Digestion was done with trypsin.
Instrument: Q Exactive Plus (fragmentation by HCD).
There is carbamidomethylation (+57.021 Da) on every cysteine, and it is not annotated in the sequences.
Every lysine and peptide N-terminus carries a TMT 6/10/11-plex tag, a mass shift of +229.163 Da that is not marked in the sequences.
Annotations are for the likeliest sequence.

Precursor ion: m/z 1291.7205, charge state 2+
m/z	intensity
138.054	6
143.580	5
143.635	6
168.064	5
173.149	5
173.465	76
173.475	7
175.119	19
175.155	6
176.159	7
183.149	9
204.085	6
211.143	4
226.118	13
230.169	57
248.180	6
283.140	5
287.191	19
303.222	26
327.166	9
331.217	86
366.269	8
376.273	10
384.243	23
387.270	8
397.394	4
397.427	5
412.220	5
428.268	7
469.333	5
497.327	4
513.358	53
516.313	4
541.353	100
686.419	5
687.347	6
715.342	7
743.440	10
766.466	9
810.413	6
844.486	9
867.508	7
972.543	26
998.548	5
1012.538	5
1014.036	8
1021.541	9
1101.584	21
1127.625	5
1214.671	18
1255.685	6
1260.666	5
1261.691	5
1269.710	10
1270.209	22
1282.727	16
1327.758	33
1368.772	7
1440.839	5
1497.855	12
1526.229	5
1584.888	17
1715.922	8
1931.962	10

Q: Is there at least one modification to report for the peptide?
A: No, there is none to report.

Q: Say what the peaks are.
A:
175.119 → y1
183.149 → internal PI-CO
211.143 → internal PI
226.118 → internal PQ
230.169 → cleaved tag
303.222 → a1
327.166 → internal PQT
331.217 → b1
387.270 → y3
428.268 → b2
513.358 → a3
516.313 → y4
541.353 → b3
686.419 → y6
743.440 → y7
766.466 → b5
844.486 → y8
867.508 → b6
972.543 → y9
998.548 → b7
1012.538 → y19-H2O^2
1021.541 → y19^2
1101.584 → y10
1214.671 → y11
1255.685 → b10
1282.727 → prec-H2O^2
1327.758 → y12
1368.772 → b11
1440.839 → y13
1497.855 → y14
1584.888 → y15
1715.922 → y16

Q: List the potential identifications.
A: TPIPQTMSGILIEQTGGIEVLR - very strong, 99%

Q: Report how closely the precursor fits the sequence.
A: The calculated value is m/z 1291.7249, and the resulting error is -3.4 ppm.

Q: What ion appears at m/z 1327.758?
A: m/z: 1327.758 | Ion: y12 | Description: the last 12 residues (LIEQTGGIEVLR), charge 1+

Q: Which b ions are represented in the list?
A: b1, b2, b3, b5, b6, b7, b10 and b11.

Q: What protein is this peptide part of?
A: Probable quinone oxidoreductase (CTHT_0037650, G0S805, Chaetomium thermophilum), residues 2 to 23.